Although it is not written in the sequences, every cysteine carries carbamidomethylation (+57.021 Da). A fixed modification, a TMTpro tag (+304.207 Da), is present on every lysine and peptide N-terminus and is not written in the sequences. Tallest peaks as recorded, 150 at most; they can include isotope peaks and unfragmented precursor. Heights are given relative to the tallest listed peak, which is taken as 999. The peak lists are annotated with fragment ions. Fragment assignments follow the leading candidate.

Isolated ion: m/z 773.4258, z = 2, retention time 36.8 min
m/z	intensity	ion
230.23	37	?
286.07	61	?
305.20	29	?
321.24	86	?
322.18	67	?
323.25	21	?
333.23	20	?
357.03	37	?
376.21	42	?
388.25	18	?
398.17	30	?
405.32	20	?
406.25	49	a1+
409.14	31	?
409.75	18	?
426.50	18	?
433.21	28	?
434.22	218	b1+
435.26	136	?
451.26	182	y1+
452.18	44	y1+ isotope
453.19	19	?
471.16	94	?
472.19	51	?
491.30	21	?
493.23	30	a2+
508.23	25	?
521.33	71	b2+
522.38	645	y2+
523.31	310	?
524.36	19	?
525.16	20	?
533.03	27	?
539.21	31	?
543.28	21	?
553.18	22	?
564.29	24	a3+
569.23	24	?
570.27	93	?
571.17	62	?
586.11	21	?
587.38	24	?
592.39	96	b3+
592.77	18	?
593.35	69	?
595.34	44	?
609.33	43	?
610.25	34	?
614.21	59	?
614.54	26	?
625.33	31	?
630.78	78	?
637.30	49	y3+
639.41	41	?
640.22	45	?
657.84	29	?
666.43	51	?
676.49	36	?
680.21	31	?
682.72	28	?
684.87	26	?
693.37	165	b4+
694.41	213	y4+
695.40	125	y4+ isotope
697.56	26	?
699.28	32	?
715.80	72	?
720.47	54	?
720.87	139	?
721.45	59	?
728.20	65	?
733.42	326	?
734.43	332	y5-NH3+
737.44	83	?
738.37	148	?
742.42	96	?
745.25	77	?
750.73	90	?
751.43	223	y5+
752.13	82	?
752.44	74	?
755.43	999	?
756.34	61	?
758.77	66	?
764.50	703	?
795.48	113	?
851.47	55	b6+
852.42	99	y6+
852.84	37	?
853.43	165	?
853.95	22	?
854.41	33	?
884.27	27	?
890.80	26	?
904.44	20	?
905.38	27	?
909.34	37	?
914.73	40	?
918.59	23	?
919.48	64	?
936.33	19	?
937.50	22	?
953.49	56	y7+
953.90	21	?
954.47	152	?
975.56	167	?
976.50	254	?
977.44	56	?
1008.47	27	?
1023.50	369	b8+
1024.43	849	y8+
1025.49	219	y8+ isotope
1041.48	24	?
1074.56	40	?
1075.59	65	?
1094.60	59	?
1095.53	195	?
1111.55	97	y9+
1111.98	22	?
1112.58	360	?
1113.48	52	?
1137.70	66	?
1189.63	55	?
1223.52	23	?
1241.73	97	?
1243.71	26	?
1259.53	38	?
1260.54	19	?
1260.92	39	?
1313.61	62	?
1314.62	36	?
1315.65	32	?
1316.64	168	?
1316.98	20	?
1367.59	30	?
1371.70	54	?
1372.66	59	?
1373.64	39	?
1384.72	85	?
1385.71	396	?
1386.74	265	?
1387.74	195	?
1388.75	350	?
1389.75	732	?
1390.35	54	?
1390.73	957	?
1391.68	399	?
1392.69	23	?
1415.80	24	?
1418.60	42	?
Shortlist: {"ESATTGGDAK picked at isotope +1": "strong"}
Monoisotopic mass: 1543.8339 Da; Cleavages seen: 9 of 9; Measured neutral mass: 1544.837 Da (M+1 peak)

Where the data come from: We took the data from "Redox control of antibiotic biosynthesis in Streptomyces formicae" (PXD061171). Species sampled: Streptomyces formicae. Conditions of this sample: material: whole-cell biomass; medium: SFM agar; time: 5 days growth. For digestion, trypsin was used. The fragmentation method was CID, and the measurements were made on Orbitrap Eclipse. Expect fragment mass errors of up to 0.5 m/z.